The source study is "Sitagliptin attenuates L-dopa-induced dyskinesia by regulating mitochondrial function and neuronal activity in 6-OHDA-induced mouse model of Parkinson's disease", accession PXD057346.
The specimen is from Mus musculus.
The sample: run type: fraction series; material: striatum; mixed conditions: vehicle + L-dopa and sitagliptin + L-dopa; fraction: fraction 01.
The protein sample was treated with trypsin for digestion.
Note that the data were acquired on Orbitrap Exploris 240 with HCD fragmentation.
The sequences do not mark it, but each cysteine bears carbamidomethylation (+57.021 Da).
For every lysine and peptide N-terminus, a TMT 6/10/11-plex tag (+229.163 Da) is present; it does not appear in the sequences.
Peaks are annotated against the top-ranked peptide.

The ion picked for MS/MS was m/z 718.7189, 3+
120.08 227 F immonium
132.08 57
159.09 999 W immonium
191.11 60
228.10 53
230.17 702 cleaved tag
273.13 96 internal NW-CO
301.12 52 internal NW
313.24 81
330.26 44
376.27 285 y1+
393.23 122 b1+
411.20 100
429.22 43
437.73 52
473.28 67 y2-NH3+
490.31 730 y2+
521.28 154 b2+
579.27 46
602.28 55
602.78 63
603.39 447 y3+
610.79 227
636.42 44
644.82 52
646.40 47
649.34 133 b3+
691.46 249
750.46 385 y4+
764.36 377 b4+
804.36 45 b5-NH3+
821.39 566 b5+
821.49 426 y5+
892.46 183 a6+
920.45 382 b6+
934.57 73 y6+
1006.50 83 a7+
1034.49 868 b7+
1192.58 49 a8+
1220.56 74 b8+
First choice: YQQDGVNWLAFLNK
Certainty: very high, 99%
Alternatives: nothing close
Modifications: only the fixed ones | Mass error: -15.1 ppm | Share of listed intensity explained: 86% | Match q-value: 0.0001 | Protein: B-TFIID TATA-box binding protein associated factor 1 (Btaf1, E9QAE3) | Organism: Mus musculus